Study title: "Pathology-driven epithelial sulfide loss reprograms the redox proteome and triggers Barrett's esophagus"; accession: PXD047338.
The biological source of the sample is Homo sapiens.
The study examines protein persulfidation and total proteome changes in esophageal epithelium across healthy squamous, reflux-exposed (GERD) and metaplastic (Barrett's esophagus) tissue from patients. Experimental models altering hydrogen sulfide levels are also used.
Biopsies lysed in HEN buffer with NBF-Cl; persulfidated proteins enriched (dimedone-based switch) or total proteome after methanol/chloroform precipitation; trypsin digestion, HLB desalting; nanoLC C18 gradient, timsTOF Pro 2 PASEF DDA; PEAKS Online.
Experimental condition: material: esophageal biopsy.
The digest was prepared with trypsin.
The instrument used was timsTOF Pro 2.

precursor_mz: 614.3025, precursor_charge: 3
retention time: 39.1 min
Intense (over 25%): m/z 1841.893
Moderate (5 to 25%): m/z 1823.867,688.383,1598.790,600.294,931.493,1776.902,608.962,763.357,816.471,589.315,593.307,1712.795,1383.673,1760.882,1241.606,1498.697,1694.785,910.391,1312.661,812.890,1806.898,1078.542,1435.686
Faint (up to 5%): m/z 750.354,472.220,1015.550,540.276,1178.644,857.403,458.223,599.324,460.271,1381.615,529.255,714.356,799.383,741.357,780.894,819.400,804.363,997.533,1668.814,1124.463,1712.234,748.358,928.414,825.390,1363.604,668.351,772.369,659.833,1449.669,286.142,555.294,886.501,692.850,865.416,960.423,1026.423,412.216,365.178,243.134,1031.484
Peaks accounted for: 460.271 y4, 589.315 y5 +E, 688.383 y6 +V, 816.471 y7 +K, 931.493 y8 +N[Deamidated], 1078.542 y9 +M[Oxidation], 1241.606 y10 +Y, 1312.661 y11 +A, 1383.673 y12 +A, 1498.697 y13 +D, 799.383 y14 2+ +V, 1712.795 y15 +D, 458.223 b4, 529.255 b5 +A, 600.294 b6 +A, 763.357 b7 +Y, 910.391 b8 +M[Oxidation], 1381.615 b12, 1694.785 b15 +LEA, 741.357 y13-NH3 2+, 1363.604 b12-H2O
Peptide candidates: {"KDVDAAYM[Oxidation]N[Deamidated]KVELEAK": "98%"}
Elemental formula: C79H129N19O29S; Calculated mass: 1839.8924 Da; Matched intensity: 36%; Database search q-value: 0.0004; Order taken from the database: L13-A15